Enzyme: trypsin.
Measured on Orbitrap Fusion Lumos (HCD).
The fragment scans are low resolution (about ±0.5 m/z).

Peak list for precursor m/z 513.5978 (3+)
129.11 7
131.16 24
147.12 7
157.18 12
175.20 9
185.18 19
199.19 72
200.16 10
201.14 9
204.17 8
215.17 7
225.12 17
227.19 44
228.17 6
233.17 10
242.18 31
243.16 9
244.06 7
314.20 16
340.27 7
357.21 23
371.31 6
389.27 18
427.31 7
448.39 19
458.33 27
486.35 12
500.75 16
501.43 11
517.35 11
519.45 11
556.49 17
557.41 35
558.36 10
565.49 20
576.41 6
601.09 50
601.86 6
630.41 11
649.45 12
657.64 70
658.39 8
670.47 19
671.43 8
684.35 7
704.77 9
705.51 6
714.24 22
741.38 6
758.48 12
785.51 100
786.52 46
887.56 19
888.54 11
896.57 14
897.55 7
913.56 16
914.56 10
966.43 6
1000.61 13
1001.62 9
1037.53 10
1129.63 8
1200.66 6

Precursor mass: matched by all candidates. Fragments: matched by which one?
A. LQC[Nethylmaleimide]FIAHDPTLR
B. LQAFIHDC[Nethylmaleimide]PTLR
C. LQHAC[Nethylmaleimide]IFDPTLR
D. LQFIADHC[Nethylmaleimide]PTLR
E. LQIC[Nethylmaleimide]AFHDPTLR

LQFIADHC[Nethylmaleimide]PTLR, option D. Match counts for b and y ions: 7 for A, 9 for B, 7 for C, 11 for D and 7 for E.

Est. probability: 99%
Interpreted peaks: 157.18 y1-18, 175.20 y1, 225.12 b2-17, 242.18 b2, 389.27 y3 or b3, 486.35 y4, 519.45 y8^2, 649.45 y10^2, 670.47 b6-18, 671.43 b6-18 isotope, 714.24 y5, 966.43 y7, 1037.53 y8